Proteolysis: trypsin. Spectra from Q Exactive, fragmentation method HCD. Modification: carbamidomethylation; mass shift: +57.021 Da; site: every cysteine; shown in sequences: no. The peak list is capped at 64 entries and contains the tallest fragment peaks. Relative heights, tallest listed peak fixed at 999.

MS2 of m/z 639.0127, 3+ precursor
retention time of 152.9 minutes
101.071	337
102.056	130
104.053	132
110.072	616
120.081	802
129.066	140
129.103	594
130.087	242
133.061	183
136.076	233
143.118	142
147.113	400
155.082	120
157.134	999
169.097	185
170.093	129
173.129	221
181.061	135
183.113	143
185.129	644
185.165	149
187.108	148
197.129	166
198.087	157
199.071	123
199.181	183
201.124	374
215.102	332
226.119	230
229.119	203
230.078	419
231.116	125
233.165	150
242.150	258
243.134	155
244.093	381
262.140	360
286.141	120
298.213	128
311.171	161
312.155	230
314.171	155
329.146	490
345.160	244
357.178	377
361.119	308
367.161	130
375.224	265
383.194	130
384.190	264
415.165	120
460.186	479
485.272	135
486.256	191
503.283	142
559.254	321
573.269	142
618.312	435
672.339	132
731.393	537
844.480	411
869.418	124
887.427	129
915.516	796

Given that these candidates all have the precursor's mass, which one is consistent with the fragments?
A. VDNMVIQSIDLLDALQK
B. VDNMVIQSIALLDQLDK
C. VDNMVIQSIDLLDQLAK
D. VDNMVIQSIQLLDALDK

B - VDNMVIQSIALLDQLDK.

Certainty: 99%
Ion assignments: imm. Q at 101.071; imm. M at 104.053; y1-H2O at 129.103; y1-NH3 at 130.087; y1 at 147.113; a2 at 187.108; b2 at 215.102; y2 at 262.140; IAL internal at 298.213; b3 at 329.146; NMV internal at 345.160; LDQ internal at 357.178; DNM internal at 361.119; y3 at 375.224; b4 at 460.186; y4-H2O at 485.272; y4-NH3 at 486.256; y4 at 503.283; b5 at 559.254; y5 at 618.312; b6 at 672.339; y6 at 731.393; y7 at 844.480; b8-H2O at 869.418; b8 at 887.427; y8 at 915.516